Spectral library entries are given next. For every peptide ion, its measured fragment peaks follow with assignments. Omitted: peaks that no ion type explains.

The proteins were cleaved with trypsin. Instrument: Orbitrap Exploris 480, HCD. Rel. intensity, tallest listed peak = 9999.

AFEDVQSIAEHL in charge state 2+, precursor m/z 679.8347
  102.0553 : 1689 immonium E
  120.0809 : 6894 immonium F
  191.1180 : 9999 a2
  219.1130 : 7044 b2
  269.1609 : 3613 y2
  348.1565 : 1505 b3
  392.1450 : 1230 int FED
  398.2039 : 1351 y3
  463.1799 : 2998 b4
  469.2409 : 4217 y4
  669.3577 : 5443 y6
  779.4088 : 1620 y7-H2O
  780.3917 : 3143 y7-NH3
  797.4188 : 4119 y7
  1011.5104 : 5141 y9
  1122.5487 : 1180 y10-H2O
  1140.5505 : 5012 y10
ID confidence: confident

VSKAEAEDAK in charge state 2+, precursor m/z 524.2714
  129.1029 : 9999 y1-H2O
  130.0867 : 1101 y1-NH3
  147.1131 : 1853 y1
  159.1130 : 1267 a2
  187.1085 : 954 b2
  198.1247 : 511 int SK-H2O
  200.1399 : 595 y2-H2O
  216.1353 : 2807 int SK
  218.1511 : 4823 y2
  333.1757 : 849 y3
  368.2298 : 553 b4-H2O
  386.2398 : 951 b4
  431.2216 : 3670 y8^2
  465.7307 : 666 y9-H2O^2
  474.7372 : 5524 y9^2
  515.2670 : 2453 parent-H2O^2
  515.7603 : 1012 parent-NH3^2
  533.2584 : 1689 y5
  644.2866 : 1464 y6-H2O
  662.3019 : 2907 y6
  733.3395 : 9286 y7
  830.3853 : 1452 b8
  861.4380 : 2390 y8
  948.4683 : 2233 y9
ID confidence: confident